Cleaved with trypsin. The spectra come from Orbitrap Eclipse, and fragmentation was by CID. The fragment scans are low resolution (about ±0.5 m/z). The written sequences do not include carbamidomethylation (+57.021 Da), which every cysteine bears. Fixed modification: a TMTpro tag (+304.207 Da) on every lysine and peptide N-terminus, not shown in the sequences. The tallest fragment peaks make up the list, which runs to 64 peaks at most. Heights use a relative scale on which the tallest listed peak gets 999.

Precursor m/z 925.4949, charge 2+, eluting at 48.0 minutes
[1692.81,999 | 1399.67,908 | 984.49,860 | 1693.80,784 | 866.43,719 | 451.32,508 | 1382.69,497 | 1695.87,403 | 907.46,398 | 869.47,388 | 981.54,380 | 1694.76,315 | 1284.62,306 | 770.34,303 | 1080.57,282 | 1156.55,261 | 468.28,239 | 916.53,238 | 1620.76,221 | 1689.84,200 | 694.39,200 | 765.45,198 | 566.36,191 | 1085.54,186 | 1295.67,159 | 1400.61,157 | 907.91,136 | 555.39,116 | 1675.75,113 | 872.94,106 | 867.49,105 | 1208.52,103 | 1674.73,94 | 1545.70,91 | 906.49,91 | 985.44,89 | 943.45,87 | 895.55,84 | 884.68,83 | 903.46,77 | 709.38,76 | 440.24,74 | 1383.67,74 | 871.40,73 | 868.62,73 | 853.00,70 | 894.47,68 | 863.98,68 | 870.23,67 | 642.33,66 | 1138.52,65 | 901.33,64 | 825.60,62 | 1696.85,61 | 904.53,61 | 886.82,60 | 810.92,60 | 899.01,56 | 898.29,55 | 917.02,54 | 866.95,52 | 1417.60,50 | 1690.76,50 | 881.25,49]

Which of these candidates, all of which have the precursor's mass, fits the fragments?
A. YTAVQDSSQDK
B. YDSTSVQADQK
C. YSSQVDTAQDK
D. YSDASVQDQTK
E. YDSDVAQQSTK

Pick C, YSSQVDTAQDK. How many b and y ions does each candidate match? 10 for A, 8 for B, 20 for C, 6 for D and 6 for E.

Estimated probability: 99%
Fragment annotation: 440.24 = a1+, 451.32 = y1+, 468.28 = b1+, 555.39 = b2+, 566.36 = y2+, 642.33 = b3+, 694.39 = y3+, 765.45 = y4+, 770.34 = b4+, 866.43 = y5+, 869.47 = b5+, 916.53 = p-H2O++, 981.54 = y6+, 984.49 = b6+, 985.44 = b6+ M+1, 1080.57 = y7+, 1085.54 = b7+, 1138.52 = b8-H2O+, 1156.55 = b8+, 1208.52 = y8+, 1284.62 = b9+, 1295.67 = y9+, 1382.69 = y10+, 1383.67 = y10+ M+1, 1399.67 = b10+, 1400.61 = b10+ M+1